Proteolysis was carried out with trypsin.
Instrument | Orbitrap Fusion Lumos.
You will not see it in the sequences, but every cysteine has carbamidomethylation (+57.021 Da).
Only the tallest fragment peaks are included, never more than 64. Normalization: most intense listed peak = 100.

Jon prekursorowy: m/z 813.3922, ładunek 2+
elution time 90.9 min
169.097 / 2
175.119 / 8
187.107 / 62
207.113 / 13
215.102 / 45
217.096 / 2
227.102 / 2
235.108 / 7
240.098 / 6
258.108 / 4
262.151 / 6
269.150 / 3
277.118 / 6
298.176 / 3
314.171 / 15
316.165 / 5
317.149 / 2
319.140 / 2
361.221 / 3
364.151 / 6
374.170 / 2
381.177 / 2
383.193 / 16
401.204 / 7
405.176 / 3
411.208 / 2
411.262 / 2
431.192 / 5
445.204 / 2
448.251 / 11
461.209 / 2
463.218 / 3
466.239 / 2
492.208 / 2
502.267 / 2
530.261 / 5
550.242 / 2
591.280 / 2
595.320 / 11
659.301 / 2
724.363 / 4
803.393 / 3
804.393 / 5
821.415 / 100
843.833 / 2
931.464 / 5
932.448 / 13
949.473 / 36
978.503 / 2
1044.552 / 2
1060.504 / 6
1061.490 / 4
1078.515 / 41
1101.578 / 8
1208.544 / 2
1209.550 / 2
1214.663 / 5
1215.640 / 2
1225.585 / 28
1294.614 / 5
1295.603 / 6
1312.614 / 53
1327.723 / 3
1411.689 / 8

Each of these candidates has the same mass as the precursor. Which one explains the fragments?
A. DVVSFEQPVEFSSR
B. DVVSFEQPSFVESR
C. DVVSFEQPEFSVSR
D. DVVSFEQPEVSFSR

C, namely DVVSFEQPEFSVSR. b and y ions matched in the spectrum: 13 for A, 13 for B, 16 for C and 14 for D.

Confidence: confident
Peak assignments: 821.415 = y7 | 187.107 = a2 | 1312.614 = y11 | 215.102 = b2 | 1078.515 = y9 | 949.473 = y8 | 1225.585 = y10 | 383.193 = b4-H2O | 314.171 = b3 | 207.113 = internal SF-CO | 932.448 = y8-NH3 | 595.320 = y5 | 448.251 = y4 | 175.119 = y1 | 1411.689 = y12 | 401.204 = b4 | 235.108 = internal SF | 364.151 = internal SFE | 240.098 = internal EQ-H2O | 262.151 = y2 | 277.118 = internal FE | 1060.504 = y9-H2O | 931.464 = y8-H2O | 530.261 = b5-H2O | 804.393 = precursor-H2O²⁺ | 1294.614 = y11-H2O | 258.108 = internal EQ | 1061.490 = y9-NH3 | 724.363 = y6 | 405.176 = internal FEQ | 361.221 = y3 | 463.218 = internal VSFE | 217.096 = internal SF-H2O | 411.208 = y7²⁺ | 492.208 = internal SFEQ | 659.301 = b6-H2O | 466.239 = y8-H2O²⁺ | 374.170 = internal PEF | 227.102 = internal PE